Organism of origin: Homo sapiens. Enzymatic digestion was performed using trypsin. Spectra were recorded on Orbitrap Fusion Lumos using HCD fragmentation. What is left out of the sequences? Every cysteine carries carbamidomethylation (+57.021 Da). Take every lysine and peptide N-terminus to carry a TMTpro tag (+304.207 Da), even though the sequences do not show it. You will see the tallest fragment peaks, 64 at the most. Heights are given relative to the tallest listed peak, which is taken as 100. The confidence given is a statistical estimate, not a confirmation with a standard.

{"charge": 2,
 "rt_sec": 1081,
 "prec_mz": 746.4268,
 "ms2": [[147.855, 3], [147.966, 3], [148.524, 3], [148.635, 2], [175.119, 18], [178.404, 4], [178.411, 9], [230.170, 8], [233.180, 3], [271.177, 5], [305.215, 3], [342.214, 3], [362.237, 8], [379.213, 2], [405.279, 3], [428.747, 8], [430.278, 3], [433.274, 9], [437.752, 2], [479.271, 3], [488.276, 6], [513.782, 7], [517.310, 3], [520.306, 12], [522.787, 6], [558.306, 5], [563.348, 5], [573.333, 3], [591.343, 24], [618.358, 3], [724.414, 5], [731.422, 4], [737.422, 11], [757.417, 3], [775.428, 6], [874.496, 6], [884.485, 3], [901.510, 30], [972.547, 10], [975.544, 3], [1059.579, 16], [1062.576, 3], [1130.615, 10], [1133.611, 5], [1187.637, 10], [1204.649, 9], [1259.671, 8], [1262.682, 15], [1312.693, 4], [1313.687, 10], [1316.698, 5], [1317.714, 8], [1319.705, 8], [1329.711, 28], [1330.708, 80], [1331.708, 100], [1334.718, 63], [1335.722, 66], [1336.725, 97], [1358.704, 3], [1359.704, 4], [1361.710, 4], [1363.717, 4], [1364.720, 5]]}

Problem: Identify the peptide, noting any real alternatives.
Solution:
  GASAPSVTSAALR: secure

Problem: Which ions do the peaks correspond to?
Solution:
m/z 901.51: y9
m/z 591.34: b4
m/z 175.12: y1
m/z 1059.58: y11
m/z 520.31: b3
m/z 737.42: precursor-H2O(2+)
m/z 972.55: y10
m/z 1130.62: y12
m/z 433.27: b2
m/z 1204.65: b11
m/z 362.24: b1
m/z 874.50: b7
m/z 775.43: b6
m/z 563.35: a4
m/z 1133.61: b10
m/z 271.18: y2-NH3
m/z 757.42: b6-H2O
m/z 975.54: b8
m/z 884.49: y9-NH3
m/z 618.36: y6
m/z 405.28: a2
m/z 305.22: tag ion
m/z 517.31: y5
m/z 573.33: b4-H2O
m/z 1062.58: b9
m/z 342.21: y3-NH3
m/z 430.28: y4

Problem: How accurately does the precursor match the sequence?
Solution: From the calculated m/z, 746.4261, an error of +0.9 ppm follows.